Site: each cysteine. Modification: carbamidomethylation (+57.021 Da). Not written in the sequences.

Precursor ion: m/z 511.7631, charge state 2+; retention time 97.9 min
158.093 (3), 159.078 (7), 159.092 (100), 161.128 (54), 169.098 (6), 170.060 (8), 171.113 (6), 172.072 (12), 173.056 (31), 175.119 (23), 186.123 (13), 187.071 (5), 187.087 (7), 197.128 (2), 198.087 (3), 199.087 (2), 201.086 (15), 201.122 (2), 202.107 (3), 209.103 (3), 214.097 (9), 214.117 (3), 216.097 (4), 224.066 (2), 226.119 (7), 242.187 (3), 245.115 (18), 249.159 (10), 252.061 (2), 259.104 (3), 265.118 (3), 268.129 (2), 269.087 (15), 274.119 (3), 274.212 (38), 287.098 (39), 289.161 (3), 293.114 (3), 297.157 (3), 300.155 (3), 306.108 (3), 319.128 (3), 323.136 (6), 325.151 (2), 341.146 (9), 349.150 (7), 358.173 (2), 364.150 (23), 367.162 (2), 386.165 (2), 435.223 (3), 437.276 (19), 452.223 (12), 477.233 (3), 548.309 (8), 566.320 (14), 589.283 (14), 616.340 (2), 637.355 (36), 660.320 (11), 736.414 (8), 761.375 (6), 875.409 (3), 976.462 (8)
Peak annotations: no ion series assigned
Hits: none found
Measured neutral mass: 1021.512 Da

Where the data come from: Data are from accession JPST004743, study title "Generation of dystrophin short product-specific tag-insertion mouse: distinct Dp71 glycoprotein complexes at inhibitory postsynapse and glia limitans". The sample comes from Mus musculus. Digestion enzyme: trypsin. Measured on Q Exactive (HCD).